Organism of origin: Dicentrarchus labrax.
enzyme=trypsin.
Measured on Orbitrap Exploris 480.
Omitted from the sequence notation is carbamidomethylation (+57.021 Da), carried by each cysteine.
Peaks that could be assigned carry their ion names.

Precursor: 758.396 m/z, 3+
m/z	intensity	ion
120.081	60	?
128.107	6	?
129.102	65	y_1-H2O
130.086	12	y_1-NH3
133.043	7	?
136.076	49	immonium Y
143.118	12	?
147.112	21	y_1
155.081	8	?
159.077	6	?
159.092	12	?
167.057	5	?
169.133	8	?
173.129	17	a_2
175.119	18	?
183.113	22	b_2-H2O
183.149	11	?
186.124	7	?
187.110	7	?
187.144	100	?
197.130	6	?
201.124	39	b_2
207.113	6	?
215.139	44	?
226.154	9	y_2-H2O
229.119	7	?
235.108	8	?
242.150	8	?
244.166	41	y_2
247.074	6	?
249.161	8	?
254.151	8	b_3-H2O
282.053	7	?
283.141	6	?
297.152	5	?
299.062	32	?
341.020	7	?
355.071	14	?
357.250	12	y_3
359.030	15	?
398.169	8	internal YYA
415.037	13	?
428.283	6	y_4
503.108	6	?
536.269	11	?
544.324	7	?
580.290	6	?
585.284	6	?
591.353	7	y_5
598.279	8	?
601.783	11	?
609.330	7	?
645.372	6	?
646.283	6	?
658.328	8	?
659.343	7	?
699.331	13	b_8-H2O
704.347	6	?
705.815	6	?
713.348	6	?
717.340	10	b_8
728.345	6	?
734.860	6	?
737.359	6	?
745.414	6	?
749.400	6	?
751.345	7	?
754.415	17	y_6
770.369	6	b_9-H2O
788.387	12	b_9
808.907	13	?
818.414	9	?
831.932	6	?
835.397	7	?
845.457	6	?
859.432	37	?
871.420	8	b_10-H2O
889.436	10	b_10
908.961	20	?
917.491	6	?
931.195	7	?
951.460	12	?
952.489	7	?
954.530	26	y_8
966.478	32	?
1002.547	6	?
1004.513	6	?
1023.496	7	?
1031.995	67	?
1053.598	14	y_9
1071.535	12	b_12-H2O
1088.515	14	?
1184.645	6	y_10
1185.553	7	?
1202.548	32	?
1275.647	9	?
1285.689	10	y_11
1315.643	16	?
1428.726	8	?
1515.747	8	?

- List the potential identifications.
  {"VTATGTGEATVTMVSLYYALPK": "99%"}

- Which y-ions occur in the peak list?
  y1, y2, y3, y4, y5, y6, y8, y9, y10 and y11.